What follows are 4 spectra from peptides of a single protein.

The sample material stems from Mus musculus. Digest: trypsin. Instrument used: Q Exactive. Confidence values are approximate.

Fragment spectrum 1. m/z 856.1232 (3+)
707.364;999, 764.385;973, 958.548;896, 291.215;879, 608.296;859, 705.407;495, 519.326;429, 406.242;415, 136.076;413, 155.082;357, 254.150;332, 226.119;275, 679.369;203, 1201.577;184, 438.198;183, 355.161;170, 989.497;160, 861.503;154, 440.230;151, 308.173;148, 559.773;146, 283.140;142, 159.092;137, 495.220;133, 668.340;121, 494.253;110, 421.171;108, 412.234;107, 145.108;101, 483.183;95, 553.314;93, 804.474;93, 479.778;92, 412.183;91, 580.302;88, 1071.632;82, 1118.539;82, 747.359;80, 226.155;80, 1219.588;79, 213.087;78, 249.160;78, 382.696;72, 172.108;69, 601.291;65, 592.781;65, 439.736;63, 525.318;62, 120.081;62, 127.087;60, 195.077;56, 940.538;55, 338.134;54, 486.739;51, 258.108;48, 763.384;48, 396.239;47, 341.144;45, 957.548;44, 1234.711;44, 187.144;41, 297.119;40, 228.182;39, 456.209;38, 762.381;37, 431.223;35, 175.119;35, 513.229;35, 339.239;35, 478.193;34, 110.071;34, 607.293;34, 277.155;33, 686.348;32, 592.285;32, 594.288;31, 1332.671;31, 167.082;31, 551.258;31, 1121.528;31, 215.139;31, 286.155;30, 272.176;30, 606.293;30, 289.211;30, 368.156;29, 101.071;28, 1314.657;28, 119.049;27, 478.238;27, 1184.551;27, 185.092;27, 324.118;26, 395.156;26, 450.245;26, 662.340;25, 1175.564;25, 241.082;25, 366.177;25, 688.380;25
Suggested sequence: (itraq4)-YWNVGPQETLYLPGVWLDK(itraq4)
Confidence: secure, 99%
Marked peaks: b4 707.364, b5 764.385, y7 958.548, y1 291.215, b3 608.296, y4 705.407, y3 519.326, y2 406.242, imm(Y) 136.076, int GP 155.082, int VGP 254.150, int PQ 226.119, a4 679.369, b9-H2O 1201.577, int PQE 355.161, b7 989.497, y6 861.503, int PGVW 440.230, b1 308.173, int GPQ 283.140, imm(W) 159.092, int PGVWLD 668.340, b2 494.253, intact tag 145.108, int PGVWL 553.314, y5 804.474, y7++ 479.778, int GPQE 412.183, a3 580.302, y8 1071.632, b8 1118.539, b5-NH3 747.359, b9 1219.588, int LY-CO 249.160, int GP-CO 127.087, y7-H2O 940.538, int QE 258.108, int TL-CO 187.144, int PQET 456.209, int LY 277.155, b10 1332.671, int TL 215.139, int VW 286.155, imm(Q) 101.071, b10-H2O 1314.657, y4-NH3 688.380

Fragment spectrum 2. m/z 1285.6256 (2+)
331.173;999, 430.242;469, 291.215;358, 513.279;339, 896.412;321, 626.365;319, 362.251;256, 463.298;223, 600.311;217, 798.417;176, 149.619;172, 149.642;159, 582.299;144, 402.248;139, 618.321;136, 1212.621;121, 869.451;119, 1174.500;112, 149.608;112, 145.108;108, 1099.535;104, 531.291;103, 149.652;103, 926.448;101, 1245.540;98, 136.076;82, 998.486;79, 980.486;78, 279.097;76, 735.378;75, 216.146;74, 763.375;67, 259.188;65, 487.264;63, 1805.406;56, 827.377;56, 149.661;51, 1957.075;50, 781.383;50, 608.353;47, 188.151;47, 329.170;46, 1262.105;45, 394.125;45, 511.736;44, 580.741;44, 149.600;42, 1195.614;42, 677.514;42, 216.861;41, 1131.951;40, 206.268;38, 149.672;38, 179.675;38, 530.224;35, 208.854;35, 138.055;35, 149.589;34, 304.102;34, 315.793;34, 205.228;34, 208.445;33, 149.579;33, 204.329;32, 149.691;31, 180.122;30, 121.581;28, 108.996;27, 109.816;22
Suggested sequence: (itraq4)-ADVTSYDYDAILTEAGDYTAK(itraq4)
Confidence: secure, 99%
Marked peaks: b2 331.173, b3 430.242, y1 291.215, b4-H2O 513.279, b7 896.412, y4 626.365, y2 362.251, y3 463.298, b5-H2O 600.311, y6 798.417, a3 402.248, b5 618.321, y10 1212.621, y7 869.451, b9 1174.500, intact tag 145.108, y9 1099.535, b4 531.291, b10 1245.540, imm(Y) 136.076, y8 998.486, y8-H2O 980.486, int YD 279.097, b1 216.146, b6-H2O 763.375, b6 781.383, y4-H2O 608.353, a1 188.151, int DYD 394.125

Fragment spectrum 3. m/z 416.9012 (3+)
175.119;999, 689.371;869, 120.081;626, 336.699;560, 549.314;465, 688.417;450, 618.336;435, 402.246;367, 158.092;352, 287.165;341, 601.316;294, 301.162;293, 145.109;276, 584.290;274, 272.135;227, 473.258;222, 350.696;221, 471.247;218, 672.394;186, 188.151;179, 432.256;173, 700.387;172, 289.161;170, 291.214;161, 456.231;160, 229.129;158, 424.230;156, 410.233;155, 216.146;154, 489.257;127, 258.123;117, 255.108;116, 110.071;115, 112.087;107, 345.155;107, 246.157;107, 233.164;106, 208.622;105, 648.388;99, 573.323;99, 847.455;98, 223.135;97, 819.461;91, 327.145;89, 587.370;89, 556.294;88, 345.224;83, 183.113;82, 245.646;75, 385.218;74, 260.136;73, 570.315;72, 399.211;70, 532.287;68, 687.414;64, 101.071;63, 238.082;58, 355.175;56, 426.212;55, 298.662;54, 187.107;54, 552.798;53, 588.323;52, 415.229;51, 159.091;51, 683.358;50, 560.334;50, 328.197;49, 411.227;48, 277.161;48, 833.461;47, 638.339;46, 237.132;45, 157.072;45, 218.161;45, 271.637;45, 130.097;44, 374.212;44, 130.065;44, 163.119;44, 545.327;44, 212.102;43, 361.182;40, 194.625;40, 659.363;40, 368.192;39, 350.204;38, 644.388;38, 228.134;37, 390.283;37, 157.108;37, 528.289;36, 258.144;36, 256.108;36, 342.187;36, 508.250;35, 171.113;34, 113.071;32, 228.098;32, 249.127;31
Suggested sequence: (itraq4)-DRGQVFLNR
Confidence: secure, 99%
Marked peaks: y1 175.119, imm(F) 120.081, y4 549.314, y3 402.246, y1-NH3 158.092, b4 601.316, b4++ 301.162, intact tag 145.109, b4-NH3 584.290, y2-NH3 272.135, b3 473.258, b5++ 350.696, a5 672.394, b5 700.387, y2 289.161, b3-NH3 456.231, b6++ 424.230, imm(R-NH3) 112.087, b2++ 208.622, y5 648.388, a4 573.323, b6 847.455, a6 819.461, y3-NH3 385.218, b1 260.136, b2-NH3 399.211, y4-NH3 532.287, imm(Q) 101.071, b6-H2O++ 415.229, b5-NH3 683.358, parent-NH3+++ 411.227, y7 833.461, b3++ 237.132, int QV 228.134, y1-H2O 157.108, b5-NH3++ 342.187

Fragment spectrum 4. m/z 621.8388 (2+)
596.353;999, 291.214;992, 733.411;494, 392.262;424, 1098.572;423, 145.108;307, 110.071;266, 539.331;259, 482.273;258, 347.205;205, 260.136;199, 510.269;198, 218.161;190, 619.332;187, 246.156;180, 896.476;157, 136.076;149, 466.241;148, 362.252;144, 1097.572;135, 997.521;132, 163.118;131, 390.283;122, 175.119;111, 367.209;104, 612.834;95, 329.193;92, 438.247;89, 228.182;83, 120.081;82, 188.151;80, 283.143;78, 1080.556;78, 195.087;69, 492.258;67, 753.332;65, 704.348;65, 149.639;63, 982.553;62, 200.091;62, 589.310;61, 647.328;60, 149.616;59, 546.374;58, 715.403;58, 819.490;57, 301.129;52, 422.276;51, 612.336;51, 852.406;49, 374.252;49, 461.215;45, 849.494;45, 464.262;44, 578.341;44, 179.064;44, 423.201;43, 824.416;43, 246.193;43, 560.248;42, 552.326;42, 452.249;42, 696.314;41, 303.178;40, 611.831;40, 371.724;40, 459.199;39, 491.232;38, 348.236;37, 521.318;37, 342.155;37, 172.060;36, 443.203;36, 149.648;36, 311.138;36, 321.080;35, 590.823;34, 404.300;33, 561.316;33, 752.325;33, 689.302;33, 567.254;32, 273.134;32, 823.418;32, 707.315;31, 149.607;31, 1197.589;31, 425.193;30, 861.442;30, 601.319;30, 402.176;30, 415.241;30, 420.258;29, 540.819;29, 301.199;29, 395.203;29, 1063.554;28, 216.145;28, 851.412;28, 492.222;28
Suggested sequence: (itraq4)-TTYHGFTK(itraq4)
Confidence: secure, 99%
Marked peaks: y4 596.353, y1 291.214, y5 733.411, y2 392.262, intact tag 145.108, imm(H) 110.071, y3 539.331, a3 482.273, b2 347.205, b3 510.269, a1 218.161, a4 619.332, b1 246.156, y6 896.476, imm(Y) 136.076, y7 997.521, y5++ 367.209, parent-H2O++ 612.834, b2-H2O 329.193, imm(F) 120.081, int HG 195.087, b3-H2O 492.258, b5 704.348, b4 647.328, y5-H2O 715.403, int YH 301.129, y2-H2O 374.252, y4-H2O 578.341, int TYHG 459.199, y3-H2O 521.318, int HGF 342.155, int HGFT 443.203, int YH-CO 273.134, a6 823.418, int TYH 402.176, b6 851.412

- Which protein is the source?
  Beta-galactosidase-1-like protein 2 (Glb1l2, Q3UPY5).

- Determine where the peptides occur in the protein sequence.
  TTYHGFTK (162-169), ADVTSYDYDAILTEAGDYTAK (337-357), DRGQVFLNR (449-457), YWNVGPQETLYLPGVWLDK (586-604).

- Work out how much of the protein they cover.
  Coverage 9% (57/636 residues).